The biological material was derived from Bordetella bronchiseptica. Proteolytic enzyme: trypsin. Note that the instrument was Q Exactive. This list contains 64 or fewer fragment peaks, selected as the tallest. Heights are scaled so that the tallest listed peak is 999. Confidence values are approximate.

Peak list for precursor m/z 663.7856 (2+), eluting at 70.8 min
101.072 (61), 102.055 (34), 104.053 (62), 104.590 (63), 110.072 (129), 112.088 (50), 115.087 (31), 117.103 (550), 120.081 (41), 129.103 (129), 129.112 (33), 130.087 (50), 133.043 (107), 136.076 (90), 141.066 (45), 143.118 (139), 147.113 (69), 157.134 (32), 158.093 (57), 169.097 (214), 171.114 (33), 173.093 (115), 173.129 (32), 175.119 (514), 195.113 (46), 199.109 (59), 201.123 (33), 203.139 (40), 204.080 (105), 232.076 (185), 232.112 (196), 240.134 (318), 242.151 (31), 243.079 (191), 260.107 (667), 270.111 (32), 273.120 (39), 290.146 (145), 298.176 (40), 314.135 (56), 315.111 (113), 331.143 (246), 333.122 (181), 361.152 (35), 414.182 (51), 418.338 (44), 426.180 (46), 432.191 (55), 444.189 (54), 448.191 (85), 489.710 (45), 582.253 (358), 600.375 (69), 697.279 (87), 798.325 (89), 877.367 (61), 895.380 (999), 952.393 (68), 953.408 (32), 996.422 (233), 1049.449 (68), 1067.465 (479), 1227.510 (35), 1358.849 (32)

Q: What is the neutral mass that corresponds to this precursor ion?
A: Neutral mass: 1325.557 Da; formula: (m/z − 1.00728) × 2.

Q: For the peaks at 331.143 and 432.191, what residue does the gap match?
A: Measured gap 101.048 versus residue mass 101.048: a match to threonine (T).

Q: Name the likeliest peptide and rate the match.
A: VC[Carbamidomethyl]ATPTDYEDR (confidence 99%)

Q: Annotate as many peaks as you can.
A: 102.055 (E immonium) | 112.088 (R-NH3 immonium) | 129.112 (R immonium) | 133.043 (C(cam) immonium) | 136.076 (Y immonium) | 158.093 (y1-NH3) | 171.114 (TP-CO internal) | 173.093 (AT internal) | 175.119 (y1) | 199.109 (TP internal) | 204.080 (C[Carbamidomethyl]A-CO internal) | 232.076 (C[Carbamidomethyl]A internal) | 232.112 (a2) | 260.107 (b2) | 273.120 (y2-NH3) | 290.146 (y2) | 314.135 (PTD internal) | 315.111 (C[Carbamidomethyl]AT-H2O internal) | 331.143 (b3) | 333.122 (C[Carbamidomethyl]AT internal) | 414.182 (b4-H2O) | 432.191 (b4) | 448.191 (y7²⁺) | 489.710 (y8-H2O²⁺) | 582.253 (y4) | 697.279 (y5) | 798.325 (y6) | 877.367 (y7-H2O) | 895.380 (y7) | 996.422 (y8) | 1049.449 (y9-H2O) | 1067.465 (y9)

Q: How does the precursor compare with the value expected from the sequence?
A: Against the calculated m/z of 663.7852, the error is +0.7 ppm.

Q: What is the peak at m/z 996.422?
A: What appears at m/z 996.422 is y8, namely the last 8 residues (TPTDYEDR), charge 1+.